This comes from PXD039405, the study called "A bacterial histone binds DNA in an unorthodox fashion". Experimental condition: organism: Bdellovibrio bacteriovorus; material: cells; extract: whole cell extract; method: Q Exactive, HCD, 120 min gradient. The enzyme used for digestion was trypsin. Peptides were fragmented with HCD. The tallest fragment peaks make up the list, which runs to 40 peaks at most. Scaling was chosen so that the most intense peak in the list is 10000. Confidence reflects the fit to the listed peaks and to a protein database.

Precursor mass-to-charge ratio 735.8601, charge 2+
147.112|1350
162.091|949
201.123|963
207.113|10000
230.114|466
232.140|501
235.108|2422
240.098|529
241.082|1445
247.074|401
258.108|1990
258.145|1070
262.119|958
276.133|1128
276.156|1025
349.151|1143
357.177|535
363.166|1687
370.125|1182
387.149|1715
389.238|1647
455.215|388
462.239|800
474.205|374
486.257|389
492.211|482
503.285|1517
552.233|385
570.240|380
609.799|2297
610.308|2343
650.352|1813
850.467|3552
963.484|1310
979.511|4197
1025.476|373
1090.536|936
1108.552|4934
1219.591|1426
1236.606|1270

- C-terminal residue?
  That is lysine (K).

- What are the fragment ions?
  147.11  y1 +K
276.16  y2 +E
389.24  y3 +L
503.29  y4 +N
650.35  y5 +F
850.47  y7 +IS
979.51  y8 +E
1108.55  y9 +E
1236.61  y10 +Q
235.11  b2 +SF
363.17  b3 +Q
492.21  b4 +E
258.15  y2-H2O
486.26  y4-NH3
1090.54  y9-H2O
1219.59  y10-NH3
609.80  y10-H2O²⁺
474.21  b4-H2O
207.11  a2
201.12  internal IS
230.11  internal QE-CO
240.10  internal QE-H2O
258.11  internal QE
262.12  internal FN
276.13  internal FQ
349.15  internal SFN
357.18  internal NLE
387.15  internal QEE

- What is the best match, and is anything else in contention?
  SFQEEISFNLEK (confident, 99%)

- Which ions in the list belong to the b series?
  b2, b3 and b4.

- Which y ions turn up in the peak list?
  y1, y2, y3, y4, y5, y7, y8, y9 and y10.

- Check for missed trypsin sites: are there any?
  It has none.

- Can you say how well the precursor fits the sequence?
  Expected m/z 735.8592; deviation +1.2 ppm.